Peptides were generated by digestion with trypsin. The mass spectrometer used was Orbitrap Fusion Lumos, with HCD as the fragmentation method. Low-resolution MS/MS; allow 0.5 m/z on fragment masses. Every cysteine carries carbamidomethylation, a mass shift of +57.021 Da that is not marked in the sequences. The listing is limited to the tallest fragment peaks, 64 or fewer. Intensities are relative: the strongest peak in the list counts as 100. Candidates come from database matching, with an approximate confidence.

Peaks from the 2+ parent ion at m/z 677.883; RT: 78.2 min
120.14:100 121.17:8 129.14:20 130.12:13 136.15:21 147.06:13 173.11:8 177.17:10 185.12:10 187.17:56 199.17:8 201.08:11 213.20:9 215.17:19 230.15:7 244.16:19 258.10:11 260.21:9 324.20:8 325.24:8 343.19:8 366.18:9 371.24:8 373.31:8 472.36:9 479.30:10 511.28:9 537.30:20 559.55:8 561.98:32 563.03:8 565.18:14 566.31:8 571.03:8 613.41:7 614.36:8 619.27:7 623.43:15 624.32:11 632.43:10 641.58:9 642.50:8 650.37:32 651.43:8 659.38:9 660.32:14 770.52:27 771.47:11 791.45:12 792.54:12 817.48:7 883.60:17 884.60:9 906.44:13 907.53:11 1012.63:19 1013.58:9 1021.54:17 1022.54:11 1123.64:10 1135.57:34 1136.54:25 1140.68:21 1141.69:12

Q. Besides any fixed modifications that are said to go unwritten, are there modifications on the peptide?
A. The answer is no.

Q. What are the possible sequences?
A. TLQEIFSYLLK, high

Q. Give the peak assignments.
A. imm(F) (120.14), a2 (187.17), y9-H2O++ (561.98), y6 (770.52), y9 (1140.68), imm(Y) (136.15), y1-H2O (129.14), y8 (1012.63), b2 (215.17), y7 (883.60), y5 (623.43), y1 (147.06), a7 (791.45), y9 isotope (1141.69), y6 isotope (771.47), y9-NH3 (1123.64), y7 isotope (884.60), y2 (260.21), y8 isotope (1013.58), b4 (472.36), b3 (343.19), y9++ (571.03), y3 (373.31)